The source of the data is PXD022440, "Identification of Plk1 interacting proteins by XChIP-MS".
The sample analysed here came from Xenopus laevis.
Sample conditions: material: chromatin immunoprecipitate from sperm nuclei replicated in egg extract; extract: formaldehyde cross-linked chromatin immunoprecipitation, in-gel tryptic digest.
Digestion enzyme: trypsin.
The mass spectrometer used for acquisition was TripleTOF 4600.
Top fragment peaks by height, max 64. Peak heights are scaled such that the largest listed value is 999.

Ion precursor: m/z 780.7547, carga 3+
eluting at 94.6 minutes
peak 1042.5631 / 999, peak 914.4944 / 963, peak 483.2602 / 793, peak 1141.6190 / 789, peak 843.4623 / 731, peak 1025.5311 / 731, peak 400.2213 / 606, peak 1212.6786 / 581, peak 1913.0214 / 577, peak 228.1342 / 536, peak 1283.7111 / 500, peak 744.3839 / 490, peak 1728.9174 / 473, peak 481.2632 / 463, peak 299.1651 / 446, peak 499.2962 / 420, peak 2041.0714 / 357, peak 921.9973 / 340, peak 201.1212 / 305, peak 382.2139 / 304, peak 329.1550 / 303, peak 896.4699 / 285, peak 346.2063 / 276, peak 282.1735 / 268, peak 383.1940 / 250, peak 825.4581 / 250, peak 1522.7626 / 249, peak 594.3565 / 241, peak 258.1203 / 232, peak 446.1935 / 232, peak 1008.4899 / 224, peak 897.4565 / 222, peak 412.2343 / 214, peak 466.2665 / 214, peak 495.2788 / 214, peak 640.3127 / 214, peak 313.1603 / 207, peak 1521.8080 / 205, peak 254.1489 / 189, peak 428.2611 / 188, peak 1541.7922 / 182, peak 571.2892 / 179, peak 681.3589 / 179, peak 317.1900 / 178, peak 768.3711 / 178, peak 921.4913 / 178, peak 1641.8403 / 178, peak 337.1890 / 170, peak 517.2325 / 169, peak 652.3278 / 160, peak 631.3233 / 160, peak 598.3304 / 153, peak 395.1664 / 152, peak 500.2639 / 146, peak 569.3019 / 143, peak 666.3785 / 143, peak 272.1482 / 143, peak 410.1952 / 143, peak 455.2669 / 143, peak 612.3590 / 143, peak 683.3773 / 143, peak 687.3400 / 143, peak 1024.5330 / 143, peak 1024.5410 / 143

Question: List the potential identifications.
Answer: VTVQAISTQEAAVQAVNFHAQK
How sure: high, 99%

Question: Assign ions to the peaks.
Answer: {"201.1212": "b2", "346.2063": "y3", "400.2213": "int. TVQA", "428.2611": "b4", "446.1935": "int. STQE", "483.2602": "y4", "499.2962": "b5", "594.3565": "b6-H2O", "598.3304": "y11-NH3++", "744.3839": "y6", "843.4623": "y7", "897.4565": "y8-NH3", "914.4944": "y8", "921.4913": "y17++", "921.9973": "y17++ isotope", "1024.5330": "b20-H2O++", "1025.5311": "y9-NH3", "1042.5631": "y9", "1141.6190": "y10", "1212.6786": "y11", "1283.7111": "y12", "1522.7626": "y14-H2O", "1641.8403": "y15", "1728.9174": "y16", "1913.0214": "y18", "2041.0714": "y19"}

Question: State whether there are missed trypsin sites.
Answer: No.